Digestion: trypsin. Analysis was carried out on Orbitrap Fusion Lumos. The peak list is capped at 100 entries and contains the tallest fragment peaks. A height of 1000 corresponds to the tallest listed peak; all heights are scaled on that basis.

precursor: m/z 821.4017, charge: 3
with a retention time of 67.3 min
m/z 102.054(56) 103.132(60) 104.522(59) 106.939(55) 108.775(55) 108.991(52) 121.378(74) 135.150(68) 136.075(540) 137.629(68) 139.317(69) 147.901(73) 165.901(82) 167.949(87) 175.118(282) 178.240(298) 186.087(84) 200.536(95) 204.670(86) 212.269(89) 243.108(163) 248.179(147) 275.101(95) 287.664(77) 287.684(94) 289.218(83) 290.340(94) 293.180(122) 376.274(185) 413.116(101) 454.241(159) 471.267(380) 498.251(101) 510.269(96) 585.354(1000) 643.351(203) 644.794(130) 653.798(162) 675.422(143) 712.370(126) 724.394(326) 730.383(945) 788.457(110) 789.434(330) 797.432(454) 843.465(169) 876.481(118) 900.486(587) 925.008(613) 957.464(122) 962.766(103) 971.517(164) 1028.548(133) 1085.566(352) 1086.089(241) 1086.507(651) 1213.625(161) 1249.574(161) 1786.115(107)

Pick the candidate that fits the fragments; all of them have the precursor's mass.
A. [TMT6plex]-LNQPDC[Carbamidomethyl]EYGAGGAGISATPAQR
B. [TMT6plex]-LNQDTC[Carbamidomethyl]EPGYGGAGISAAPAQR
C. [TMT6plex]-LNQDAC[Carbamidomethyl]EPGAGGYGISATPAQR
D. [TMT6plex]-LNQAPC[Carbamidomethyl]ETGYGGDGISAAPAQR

A fits best.

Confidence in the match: 99%
Marked peaks:
585.354	b3
730.383	y7
1086.507	b7
900.486	y9
136.075	imm Y
797.432	b5
471.267	y4
1085.566	y12
175.118	y1
643.351	y6
843.465	y8
971.517	y10
243.108	int(NQ)
1249.574	b8
1213.625	y14
454.241	y4-17
1028.548	y11
712.370	y7-18
957.464	b6
186.087	int(GAG)
102.054	imm E